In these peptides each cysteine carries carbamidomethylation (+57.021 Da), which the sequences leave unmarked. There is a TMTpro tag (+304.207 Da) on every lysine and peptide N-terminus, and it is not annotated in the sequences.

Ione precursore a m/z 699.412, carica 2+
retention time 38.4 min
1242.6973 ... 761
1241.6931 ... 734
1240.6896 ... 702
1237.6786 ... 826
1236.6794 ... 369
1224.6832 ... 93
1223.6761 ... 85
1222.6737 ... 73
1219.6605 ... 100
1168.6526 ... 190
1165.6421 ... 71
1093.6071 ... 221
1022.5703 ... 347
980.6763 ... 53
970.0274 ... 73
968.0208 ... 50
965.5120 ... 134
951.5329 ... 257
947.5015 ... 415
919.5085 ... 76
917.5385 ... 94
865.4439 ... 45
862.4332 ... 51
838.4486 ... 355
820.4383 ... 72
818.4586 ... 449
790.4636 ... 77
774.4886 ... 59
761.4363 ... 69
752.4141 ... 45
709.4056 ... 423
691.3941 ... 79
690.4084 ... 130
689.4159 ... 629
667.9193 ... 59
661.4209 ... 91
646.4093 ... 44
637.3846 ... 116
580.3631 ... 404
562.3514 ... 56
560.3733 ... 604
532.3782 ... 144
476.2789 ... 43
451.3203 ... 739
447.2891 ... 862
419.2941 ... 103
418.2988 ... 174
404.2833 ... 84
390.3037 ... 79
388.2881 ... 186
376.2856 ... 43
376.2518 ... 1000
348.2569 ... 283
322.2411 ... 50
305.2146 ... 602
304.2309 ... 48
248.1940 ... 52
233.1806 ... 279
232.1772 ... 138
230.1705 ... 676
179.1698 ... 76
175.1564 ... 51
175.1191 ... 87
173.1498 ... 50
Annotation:
451.3203,y1 +K
580.3631,y2 +E
709.4056,y3 +E
838.4486,y4 +E
951.5329,y5 +L
1022.5703,y6 +A
376.2518,b1 +A
447.2891,b2 +A
560.3733,b3 +L
689.4159,b4 +E
818.4586,b5 +E
947.5015,b6 +E
562.3514,y2-H2O
691.3941,y3-H2O
820.4383,y4-H2O
348.2569,a1
419.2941,a2
532.3782,a3
661.4209,a4
790.4636,a5
919.5085,a6
690.4084,parent-H2O 2+
305.2146,tag ion
Candidate: AALEEEK
Certainty: secure
Mods: only the fixed ones | Calculated monoisotopic mass: 1396.8059 Da | Bond coverage: 6 of 6 | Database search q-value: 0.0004 | Protein's organism: Homo sapiens | Stretches of unproven order: none

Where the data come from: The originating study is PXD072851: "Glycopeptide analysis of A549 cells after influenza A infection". Sample conditions: organism: Homo sapiens; influenza A virus; strain: A549; material: cells; fraction: F13. Proteolysis: trypsin. Fragmentation: HCD.